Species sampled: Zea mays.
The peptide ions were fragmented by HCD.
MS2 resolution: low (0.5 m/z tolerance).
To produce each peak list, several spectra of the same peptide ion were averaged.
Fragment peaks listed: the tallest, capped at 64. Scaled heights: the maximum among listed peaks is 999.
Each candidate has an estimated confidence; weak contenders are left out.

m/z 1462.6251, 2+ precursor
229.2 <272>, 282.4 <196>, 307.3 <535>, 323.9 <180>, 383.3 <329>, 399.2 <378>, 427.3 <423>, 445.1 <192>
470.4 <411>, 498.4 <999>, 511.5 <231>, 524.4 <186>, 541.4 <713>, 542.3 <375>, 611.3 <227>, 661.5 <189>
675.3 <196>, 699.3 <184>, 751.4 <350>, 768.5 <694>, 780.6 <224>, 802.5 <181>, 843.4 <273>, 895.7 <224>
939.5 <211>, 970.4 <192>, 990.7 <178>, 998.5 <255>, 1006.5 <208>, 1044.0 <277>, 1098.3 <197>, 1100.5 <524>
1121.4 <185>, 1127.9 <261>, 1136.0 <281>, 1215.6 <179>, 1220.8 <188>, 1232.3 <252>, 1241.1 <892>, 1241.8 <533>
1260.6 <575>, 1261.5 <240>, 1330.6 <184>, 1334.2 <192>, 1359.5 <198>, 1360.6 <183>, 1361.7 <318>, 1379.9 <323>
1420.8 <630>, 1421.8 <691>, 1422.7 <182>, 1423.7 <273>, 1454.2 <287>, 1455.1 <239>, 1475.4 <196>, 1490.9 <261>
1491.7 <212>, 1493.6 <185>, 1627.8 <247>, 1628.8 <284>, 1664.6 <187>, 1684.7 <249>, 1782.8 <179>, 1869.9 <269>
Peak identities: 307.3 (y2 +C[Carbamidomethyl]K), 470.4 (y3 +Y), 541.4 (y4 +A), 768.5 (y6 +NI), 1100.5 (y9 +GC[Carbamidomethyl]D), 1260.6 (y10 +C[Carbamidomethyl]), 1359.5 (y11 +V), 1490.9 (y12 +M), 1627.8 (y13 +H), 1684.7 (y14 +G), 1869.9 (y16 +AN), 1361.7 (y26^2), 427.3 (b6-18), 524.4 (y4-17 or b7-18), 1261.5 (y10+i), 1360.6 (y11+i), 1491.7 (y12+i), 1628.8 (y13+i)
First choice: SDGGGAPLATDIANGHMVC[Carbamidomethyl]GC[Carbamidomethyl]DNIAYC[Carbamidomethyl]K
ID confidence: high, 99%
Modifications: carbamidomethylation on C19, carbamidomethylation on C21 and carbamidomethylation on C27; Chemical formula: C118H186N36O43S4; Bond coverage: 12 of 27